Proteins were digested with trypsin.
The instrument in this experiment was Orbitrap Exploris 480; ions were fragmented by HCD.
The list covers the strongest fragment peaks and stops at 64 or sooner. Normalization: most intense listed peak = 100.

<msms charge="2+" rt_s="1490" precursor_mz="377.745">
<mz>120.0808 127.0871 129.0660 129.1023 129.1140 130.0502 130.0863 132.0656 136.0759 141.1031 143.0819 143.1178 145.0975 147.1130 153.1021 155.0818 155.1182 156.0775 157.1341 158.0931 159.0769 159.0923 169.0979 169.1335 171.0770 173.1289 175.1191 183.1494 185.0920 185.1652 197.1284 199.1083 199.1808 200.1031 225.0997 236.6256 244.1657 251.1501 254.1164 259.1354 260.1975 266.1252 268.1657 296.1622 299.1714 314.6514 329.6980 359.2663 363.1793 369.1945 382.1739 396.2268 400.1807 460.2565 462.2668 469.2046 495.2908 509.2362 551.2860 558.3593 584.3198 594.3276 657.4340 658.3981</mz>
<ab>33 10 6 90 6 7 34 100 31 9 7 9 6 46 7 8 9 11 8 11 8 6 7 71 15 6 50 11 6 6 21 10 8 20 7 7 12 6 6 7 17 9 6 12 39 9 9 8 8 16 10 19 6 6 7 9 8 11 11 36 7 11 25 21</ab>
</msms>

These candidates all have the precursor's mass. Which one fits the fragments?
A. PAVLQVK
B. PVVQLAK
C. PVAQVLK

Candidate C, PVAQVLK. Matched fragment ions of the b and y series: 5 for A, 4 for B and 10 for C.

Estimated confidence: confident
Ion assignments: 147.1130 y1, 260.1975 y2, 359.2663 y3, 244.1657 y4++, 558.3593 y5, 657.4340 y6, 197.1284 b2, 268.1657 b3, 396.2268 b4, 495.2908 b5, 129.1023 y1-H2O, 130.0863 y1-NH3, 169.1335 a2, 299.1714 int. VAQ